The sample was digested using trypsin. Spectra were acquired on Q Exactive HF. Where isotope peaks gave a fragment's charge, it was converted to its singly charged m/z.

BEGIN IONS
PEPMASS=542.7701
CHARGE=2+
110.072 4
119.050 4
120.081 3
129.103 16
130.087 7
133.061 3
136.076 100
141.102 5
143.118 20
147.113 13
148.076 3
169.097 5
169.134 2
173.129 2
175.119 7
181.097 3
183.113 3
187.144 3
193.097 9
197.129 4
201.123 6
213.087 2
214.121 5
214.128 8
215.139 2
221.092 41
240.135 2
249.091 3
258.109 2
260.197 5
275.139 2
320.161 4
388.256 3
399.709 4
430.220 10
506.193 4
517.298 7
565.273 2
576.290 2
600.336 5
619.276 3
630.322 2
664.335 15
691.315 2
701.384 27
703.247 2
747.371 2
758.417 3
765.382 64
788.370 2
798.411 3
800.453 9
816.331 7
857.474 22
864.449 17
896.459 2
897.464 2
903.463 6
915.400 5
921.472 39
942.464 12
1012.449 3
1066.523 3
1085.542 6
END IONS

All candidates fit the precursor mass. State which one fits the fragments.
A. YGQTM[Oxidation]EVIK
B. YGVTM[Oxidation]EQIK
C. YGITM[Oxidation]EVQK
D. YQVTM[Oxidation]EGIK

(B)
The b and y ions that match come to 5 for A, 10 for B, 4 for C and 3 for D.

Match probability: 0.99
Peaks accounted for:
| m/z | ion |
|---|---|
| 129.103 | y1-H2O |
| 130.087 | y1-NH3 |
| 136.076 | immonium Y |
| 147.113 | y1 |
| 173.129 | int VT-CO |
| 183.113 | int VT-H2O |
| 193.097 | a2 |
| 201.123 | int VT |
| 221.092 | b2 |
| 249.091 | int TM[Oxidation] |
| 258.109 | int EQ |
| 260.197 | y2 |
| 320.161 | b3 |
| 388.256 | y3 |
| 506.193 | int TM[Oxidation]EQ |
| 517.298 | y4 |
| 600.336 | y5-CH4SO |
| 664.335 | y5 |
| 701.384 | y6-CH4SO |
| 747.371 | y6-H2O |
| 765.382 | y6 |
| 800.453 | y7-CH4SO |
| 857.474 | y8-CH4SO |
| 864.449 | y7 |
| 903.463 | y8-H2O |
| 921.472 | y8 |